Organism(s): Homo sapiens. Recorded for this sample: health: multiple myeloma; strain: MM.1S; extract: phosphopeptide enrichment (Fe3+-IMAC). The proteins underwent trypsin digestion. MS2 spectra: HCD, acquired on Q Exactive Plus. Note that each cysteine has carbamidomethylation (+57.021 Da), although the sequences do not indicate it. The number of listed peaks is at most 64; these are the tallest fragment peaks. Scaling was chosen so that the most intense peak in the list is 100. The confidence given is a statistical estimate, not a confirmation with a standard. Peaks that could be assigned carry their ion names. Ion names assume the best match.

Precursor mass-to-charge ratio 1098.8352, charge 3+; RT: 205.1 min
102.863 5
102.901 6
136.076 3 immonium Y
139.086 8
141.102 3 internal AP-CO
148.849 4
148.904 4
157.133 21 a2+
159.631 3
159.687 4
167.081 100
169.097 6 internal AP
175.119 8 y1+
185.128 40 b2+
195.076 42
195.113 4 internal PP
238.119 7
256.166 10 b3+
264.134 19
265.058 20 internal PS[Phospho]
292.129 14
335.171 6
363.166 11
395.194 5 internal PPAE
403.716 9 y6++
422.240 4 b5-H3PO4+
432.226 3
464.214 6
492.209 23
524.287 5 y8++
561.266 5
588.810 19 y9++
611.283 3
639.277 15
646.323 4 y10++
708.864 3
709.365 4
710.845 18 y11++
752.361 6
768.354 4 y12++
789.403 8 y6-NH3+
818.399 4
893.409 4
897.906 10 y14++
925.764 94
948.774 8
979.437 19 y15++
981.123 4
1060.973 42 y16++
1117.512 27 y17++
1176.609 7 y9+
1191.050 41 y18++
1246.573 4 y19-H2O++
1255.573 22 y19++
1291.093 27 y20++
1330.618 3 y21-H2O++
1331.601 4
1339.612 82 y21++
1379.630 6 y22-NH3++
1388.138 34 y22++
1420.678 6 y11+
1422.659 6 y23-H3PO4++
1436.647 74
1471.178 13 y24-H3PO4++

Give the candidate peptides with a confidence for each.
ALAPS[Phospho]PPAEFIYYCVDEDELQPYTNRR, almost certain, 99%

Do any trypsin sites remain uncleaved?
The sequence shows 1: after R26.